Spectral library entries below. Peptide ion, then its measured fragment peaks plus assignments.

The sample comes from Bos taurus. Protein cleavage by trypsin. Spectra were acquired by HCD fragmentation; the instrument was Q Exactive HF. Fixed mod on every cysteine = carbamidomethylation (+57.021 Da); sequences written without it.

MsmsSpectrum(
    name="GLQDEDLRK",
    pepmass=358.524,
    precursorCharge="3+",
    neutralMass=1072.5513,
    mz=np.array([143.118, 147.113, 155.081, 171.113, 173.129, 175.119, 178.086, 181.061, 185.164, 199.071, 201.124, 216.778, 216.805, 217.082, 223.108, 226.082, 227.066, 239.113, 248.115, 266.125, 277.656, 288.202, 303.216, 304.114, 305.181, 321.682, 341.018, 353.157, 388.203, 416.298, 417.248, 443.225, 443.718, 459.245, 470.149, 531.326, 554.307, 588.287, 646.305, 775.387]),
    RelativeIntensity=np.array([100, 20, 5, 14, 42, 26, 7, 13, 16, 6, 5, 19, 8, 6, 25, 5, 11, 6, 8, 7, 8, 24, 7, 12, 7, 8, 6, 6, 6, 29, 8, 12, 26, 8, 9, 14, 9, 10, 6, 6]),
    ann=["a2+", "y1+", "", "b2+", "", "", "", "", "", "", "", "", "", "", "", "", "", "", "", "", "", "", "y2+", "", "", "y5-H2O++", "", "", "y6++", "y3+", "", "y7-H2O++", "y7-NH3++", "", "", "y4+", "", "", "", "y6+"]
)
Confidence: confident